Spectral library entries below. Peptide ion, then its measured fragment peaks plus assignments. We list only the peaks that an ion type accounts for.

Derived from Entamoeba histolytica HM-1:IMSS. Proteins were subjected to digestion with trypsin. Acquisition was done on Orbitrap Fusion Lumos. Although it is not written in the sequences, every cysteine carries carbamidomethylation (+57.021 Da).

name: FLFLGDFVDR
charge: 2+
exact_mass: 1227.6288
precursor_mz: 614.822
peak_list:
  233.1651: 100  # a2
  968.4821: 75  # y8
  708.3304: 67  # y6
  261.1598: 55  # b2
  821.4139: 49  # y7
  536.2831: 31  # y4
  175.1191: 30  # y1
  408.2292: 9  # b3
  651.3071: 8  # y5
  1081.5576: 7  # y9
  320.1238: 4  # GDF internal
Reliability: confident, 99%

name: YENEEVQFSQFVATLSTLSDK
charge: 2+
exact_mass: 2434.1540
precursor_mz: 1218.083
peak_list:
  1396.7308: 100  # y13
  935.5046: 91  # y9
  650.3350: 90  # y6
  1543.7990: 78  # y14
  1671.8563: 76  # y15
  373.1352: 76  # ENE internal
  864.4673: 75  # y8
  244.0927: 56  # EN internal
  1034.5729: 54  # y10
  1181.6427: 52  # y11
  665.2412: 50  # b5
  293.1132: 47  # b2
  349.1723: 46  # y3
  1654.8379: 46  # y15-NH3
  1770.9263: 37  # y16
  536.1987: 36  # b4
  763.4203: 35  # y7
  563.3043: 34  # y5
  407.1560: 34  # b3
  764.3102: 26  # b6
  355.1251: 24  # ENE-H2O internal
  1309.7080: 24  # y12
  226.0823: 23  # EN-H2O internal
  472.2043: 23  # NEEV internal
  462.2605: 21  # y4
  265.1187: 18  # a2
  747.2859: 17  # b6-NH3
  502.1796: 17  # ENEE internal
  216.0981: 17  # SQ internal
  892.3673: 16  # b7
  647.2314: 16  # b5-H2O
  262.1399: 16  # y2
  228.1342: 15  # VQ internal
  648.2158: 15  # b5-NH3
  1653.8431: 15  # y15-H2O
  1039.4359: 13  # b8
Reliability: confident, 99%

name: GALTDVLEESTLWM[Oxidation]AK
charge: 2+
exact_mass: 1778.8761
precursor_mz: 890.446
peak_list:
  1223.5986: 100  # y10
  1110.5126: 84  # y9
  551.2646: 77  # y4
  242.1500: 65  # b3
  539.2817: 59  # b6-H2O
  1159.6000: 55  # y10-CH4SO
  1046.5160: 52  # y9-CH4SO
  365.1853: 51  # y3
  981.4715: 47  # y8
  325.1863: 36  # b4-H2O
  852.4293: 34  # y7
  343.1981: 34  # b4
Reliability: confident, 99%

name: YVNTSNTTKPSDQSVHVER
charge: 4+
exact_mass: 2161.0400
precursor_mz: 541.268
peak_list:
  235.1441: 100  # a2
  1153.5569: 53  # y10
  577.2828: 43  # y10++
  216.0980: 30  # NT internal
  843.4153: 23  # y15++ 13C
  263.1388: 18  # b2
  842.9130: 18  # y15++
  188.1028: 18  # NT-CO internal
  726.3856: 12  # y6
  799.3976: 11  # y14++
  641.3311: 11  # y11++
  175.1189: 11  # y1
  854.4485: 11  # y7
  270.6481: 10  # y4++
  596.2951: 10  # y16+++ 13C
  403.2306: 10  # y3
  742.3769: 9  # y13++
  214.1190: 8  # VN internal
  230.1498: 8  # TK internal
  639.3574: 8  # y5
  198.0874: 8  # NT-H2O internal
  1056.5044: 7  # y9
  419.2147: 7  # y7-NH3++
  595.9626: 7  # y16+++
  285.1192: 7  # NTS-H2O internal
  691.8553: 6  # y12++
  418.7238: 6  # y7-H2O++
  562.2786: 6  # y15+++
  633.9789: 6  # y17+++
  969.4769: 6  # y8
  303.1309: 5  # NTS internal
Reliability: confident, 99%

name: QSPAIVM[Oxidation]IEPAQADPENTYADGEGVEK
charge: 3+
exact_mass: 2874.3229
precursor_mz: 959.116
peak_list:
  1408.6210: 100  # y13
  483.2201: 75  # PAQAD internal
  297.1559: 55  # PAQ internal
  804.3734: 55  # y8
  618.3086: 50  # y6
  704.8141: 44  # y13++
  967.4246: 43  # y9
  985.5045: 41  # b9
  1182.5265: 35  # y11
  733.3333: 30  # y7
  1523.6494: 28  # y14
  1068.4855: 28  # y10
  432.2455: 28  # y4
  1594.6895: 25  # y15
  227.1028: 23  # EP internal
  743.3704: 22  # b7
  341.1442: 21  # PEN internal
  216.0969: 20  # b2
  696.2982: 20  # y13-NH3++
  200.1020: 20  # AQ internal
  1391.5884: 20  # y13-NH3
  367.1599: 19  # b4-NH3
  497.2686: 19  # b5
  528.2808: 19  # PAIVM[Oxidation] internal
  695.8025: 17  # y13-H2O++
  315.1287: 17  # QAD internal
  596.3361: 17  # b6
  258.1438: 17  # y2-H2O
  479.2587: 17  # b5-H2O
  390.1674: 16  # M[Oxidation]IE internal
  199.1068: 16  # EP-CO internal
  360.1920: 15  # IVM[Oxidation] internal
  856.4440: 15  # b8
  276.1537: 15  # y2
  480.2428: 15  # b5-NH3
Reliability: confident, 99%